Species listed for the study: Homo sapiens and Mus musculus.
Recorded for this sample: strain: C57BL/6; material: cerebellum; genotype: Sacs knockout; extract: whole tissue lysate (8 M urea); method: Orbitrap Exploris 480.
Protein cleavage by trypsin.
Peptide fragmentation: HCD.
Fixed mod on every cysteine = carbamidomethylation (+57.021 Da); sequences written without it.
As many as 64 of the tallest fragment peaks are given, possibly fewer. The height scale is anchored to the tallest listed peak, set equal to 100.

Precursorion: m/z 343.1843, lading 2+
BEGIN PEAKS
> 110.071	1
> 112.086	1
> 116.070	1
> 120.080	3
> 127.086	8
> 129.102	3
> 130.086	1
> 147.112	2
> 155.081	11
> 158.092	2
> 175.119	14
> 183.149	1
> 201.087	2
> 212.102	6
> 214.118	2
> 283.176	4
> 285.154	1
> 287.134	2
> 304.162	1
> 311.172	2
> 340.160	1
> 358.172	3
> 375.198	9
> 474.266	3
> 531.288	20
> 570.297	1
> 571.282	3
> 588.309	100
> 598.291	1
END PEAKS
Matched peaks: 175.119 = y1 | 304.162 = y2 | 375.198 = y3 | 474.266 = y4 | 531.288 = y5 | 588.309 = y6 | 155.081 = b2 | 212.102 = b3 | 311.172 = b4 | 158.092 = y1-NH3 | 287.134 = y2-NH3 | 358.172 = y3-NH3 | 570.297 = y6-H2O | 571.282 = y6-NH3 | 127.086 = a2 | 283.176 = a4 | 201.087 = internal-AE | 214.118 = internal-GGV | 285.154 = internal-GGVA | 112.086 = R-NH3 immonium
Proposed sequence: PGGVAER
Estimated probability: 99%
Modifications: none; Molecular formula: C28H48N10O10; Theoretical neutral mass: 684.3555 Da; Mass error: -2.1 ppm; Backbone bonds with an ion: 6 of 6; Residues whose order the peaks leave open: none